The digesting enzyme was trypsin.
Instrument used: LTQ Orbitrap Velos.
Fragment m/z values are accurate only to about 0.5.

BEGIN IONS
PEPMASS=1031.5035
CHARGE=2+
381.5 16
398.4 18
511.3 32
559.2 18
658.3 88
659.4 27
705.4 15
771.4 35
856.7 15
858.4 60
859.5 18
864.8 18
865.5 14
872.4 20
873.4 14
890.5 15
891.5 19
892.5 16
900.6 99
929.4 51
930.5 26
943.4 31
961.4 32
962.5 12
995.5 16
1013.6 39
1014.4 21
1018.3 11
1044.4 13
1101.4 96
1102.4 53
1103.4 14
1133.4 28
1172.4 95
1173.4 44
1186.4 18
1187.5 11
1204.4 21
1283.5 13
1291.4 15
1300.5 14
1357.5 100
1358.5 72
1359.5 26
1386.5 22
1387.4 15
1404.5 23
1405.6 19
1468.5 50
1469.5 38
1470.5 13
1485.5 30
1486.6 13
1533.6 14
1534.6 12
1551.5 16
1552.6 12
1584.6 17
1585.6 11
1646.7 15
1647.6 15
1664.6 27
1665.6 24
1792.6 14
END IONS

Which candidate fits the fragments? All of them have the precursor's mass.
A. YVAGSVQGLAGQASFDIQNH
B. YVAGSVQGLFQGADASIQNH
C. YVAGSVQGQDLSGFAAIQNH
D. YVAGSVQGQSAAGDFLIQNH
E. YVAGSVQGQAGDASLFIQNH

E, that is, YVAGSVQGQAGDASLFIQNH.

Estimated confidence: very high
Assigned peaks: y4 (511.3) | y5 (658.3) | y6 (771.4) | y7 (858.4) | y8 (929.4) | y9 (1044.4) | y10 (1101.4) | y11 (1172.4) | y12 (1300.5) | y13 (1357.5) | y14 (1485.5) | y15 (1584.6) | y17^2+ (864.8) | y18^2+ (900.6) | b7 (705.4) | b9 (890.5) | b10 (961.4) | b11 (1018.3) | b12 (1133.4) | b13 (1204.4) | b14 (1291.4) | b15 (1404.5) | b16 (1551.5) | b17 (1664.6) | b18 (1792.6) | y12-NH3 (1283.5) | b6-H2O (559.2) | b9-H2O (872.4) | b10-H2O (943.4) | b13-H2O (1186.4) | b15-H2O (1386.5) | b16-H2O (1533.6) | b17-H2O (1646.7) | y5 isotope (659.4) | y7 isotope (859.5) | y8 isotope (930.5) | b10 isotope (962.5) | y10 isotope (1102.4) | y11 isotope (1173.4) | y13 isotope (1358.5) | b15-H2O isotope (1387.4) | b15 isotope (1405.6) | y14 isotope (1486.6) | b16-H2O isotope (1534.6) | b16 isotope (1552.6) | y15 isotope (1585.6) | b17-H2O isotope (1647.6) | b17 isotope (1665.6)